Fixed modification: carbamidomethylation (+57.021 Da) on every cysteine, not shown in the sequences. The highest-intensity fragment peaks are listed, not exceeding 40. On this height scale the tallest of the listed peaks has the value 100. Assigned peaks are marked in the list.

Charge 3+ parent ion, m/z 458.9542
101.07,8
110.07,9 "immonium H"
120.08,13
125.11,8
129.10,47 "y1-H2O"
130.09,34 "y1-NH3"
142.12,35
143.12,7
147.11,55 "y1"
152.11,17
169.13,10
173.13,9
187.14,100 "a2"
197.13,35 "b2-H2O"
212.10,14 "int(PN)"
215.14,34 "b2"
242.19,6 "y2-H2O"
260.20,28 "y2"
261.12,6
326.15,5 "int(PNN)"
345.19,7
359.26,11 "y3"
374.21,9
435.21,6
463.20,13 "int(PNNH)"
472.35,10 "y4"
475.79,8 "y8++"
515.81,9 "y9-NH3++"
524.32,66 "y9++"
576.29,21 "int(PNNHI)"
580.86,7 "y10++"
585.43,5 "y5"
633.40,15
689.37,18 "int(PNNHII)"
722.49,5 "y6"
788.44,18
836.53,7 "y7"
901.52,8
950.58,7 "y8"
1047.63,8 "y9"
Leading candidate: LTLPNNHIIVLK
Confidence in the match: confident
PTMs: none | Monoisotopic mass: 1373.8395 Da

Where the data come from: Derived from Aliivibrio salmonicida LFI1238. enzyme=trypsin. These are HCD spectra acquired on Q Exactive.